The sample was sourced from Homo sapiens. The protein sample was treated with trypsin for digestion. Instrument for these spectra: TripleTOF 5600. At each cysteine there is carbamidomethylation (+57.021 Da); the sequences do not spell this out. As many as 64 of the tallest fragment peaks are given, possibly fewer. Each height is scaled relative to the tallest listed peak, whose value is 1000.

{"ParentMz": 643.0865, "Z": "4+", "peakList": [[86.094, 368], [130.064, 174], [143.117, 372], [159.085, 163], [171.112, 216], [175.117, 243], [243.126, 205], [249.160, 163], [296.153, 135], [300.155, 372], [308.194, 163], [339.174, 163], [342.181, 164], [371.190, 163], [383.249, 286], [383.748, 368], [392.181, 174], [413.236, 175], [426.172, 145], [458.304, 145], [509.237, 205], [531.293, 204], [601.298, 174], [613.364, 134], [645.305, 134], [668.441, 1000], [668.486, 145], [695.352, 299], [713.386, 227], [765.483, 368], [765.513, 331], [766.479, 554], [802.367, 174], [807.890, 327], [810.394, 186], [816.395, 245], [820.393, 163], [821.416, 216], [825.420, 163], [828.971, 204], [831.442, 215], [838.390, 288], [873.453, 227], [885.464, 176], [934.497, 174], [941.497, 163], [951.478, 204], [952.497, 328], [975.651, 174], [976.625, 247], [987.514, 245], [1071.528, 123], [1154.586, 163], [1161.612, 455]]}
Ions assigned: {"86.09": "L/I immonium", "143.12": "a2", "171.11": "b2", "175.12": "y1", "300.16": "b3", "371.19": "LGEA internal", "413.24": "b4", "601.30": "y10²⁺", "695.35": "y12²⁺", "807.89": "y14-NH3²⁺", "816.40": "y14²⁺", "831.44": "y6"}
Peptide candidates:
1. AVEILADIIQNSTLGEAEIERER, probability 0.90
Modified residues: none; Elemental formula: C109H185N31O40; Theoretical neutral mass: 2568.3395 Da; Precursor error: -8.8 ppm; Intensity explained: 24%; Backbone bonds with an ion: 8 of 22; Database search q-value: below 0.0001; Protein: Mitochondrial-processing peptidase subunit beta (PMPCB, O75439); Protein positions: 153-175; Neutral mass: 2568.317 Da